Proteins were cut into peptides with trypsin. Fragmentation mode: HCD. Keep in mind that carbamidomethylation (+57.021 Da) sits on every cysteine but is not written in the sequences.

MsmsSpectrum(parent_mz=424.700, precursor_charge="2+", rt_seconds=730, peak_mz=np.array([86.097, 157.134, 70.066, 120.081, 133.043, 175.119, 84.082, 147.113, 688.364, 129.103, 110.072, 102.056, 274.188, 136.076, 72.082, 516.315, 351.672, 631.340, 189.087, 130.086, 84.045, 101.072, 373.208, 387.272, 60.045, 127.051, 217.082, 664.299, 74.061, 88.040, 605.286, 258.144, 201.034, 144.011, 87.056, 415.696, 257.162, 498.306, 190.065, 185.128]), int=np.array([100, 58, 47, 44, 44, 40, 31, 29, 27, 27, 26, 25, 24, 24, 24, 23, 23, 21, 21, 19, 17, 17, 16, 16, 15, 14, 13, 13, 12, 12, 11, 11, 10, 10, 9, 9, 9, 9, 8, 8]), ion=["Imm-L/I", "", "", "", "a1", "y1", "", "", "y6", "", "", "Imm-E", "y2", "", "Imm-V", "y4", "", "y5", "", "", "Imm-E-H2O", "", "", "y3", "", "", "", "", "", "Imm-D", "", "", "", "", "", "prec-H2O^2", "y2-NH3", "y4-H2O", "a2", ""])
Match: CGDEIVR (confidence 0.99)
Elemental formula: C33H57N11O13S
Theoretical neutral mass: 847.3858 Da
Bond coverage: 6 of 6